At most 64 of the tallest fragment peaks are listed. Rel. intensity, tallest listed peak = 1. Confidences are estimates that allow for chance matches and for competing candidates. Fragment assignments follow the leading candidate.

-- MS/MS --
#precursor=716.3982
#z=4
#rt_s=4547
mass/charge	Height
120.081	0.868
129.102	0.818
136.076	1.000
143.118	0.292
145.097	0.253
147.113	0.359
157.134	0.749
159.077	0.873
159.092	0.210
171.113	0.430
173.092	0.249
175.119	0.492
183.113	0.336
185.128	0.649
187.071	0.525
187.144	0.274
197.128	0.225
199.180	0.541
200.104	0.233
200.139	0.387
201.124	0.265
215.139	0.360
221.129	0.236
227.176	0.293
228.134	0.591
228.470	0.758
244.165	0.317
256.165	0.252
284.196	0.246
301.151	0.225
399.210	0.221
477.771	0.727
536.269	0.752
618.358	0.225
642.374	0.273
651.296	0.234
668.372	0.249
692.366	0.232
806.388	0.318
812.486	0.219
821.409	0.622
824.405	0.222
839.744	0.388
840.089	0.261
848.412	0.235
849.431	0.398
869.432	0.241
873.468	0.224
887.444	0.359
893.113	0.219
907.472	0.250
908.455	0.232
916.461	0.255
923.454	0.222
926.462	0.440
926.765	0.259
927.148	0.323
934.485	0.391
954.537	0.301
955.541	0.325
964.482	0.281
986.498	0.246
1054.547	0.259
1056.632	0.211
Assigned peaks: 147.113 y1 +K, 244.165 y2 +P, 954.537 y8, 477.771 y8(2+), 1054.547 y19(2+), 642.374 b6, 812.486 b8 +LG, 129.102 y1-H2O, 136.076 immonium Y, 955.541 y8 iso1
What it could be:
  KGTELLLGVDALGLHIYDPENRLTPK, 0.60

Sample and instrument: The sample was obtained from Homo sapiens. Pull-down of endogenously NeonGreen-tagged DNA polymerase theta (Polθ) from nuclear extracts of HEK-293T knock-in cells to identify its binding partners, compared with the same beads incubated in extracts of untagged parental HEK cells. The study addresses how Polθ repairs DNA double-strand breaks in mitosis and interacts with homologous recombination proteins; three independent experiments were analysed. Recorded for this sample: strain: HEK-293T; material: nuclear extract; extract: mNeonGreen-Trap immunoprecipitation. Proteins were cut into peptides with trypsin. Fragmentation by HCD; spectra measured on Orbitrap Exploris 480.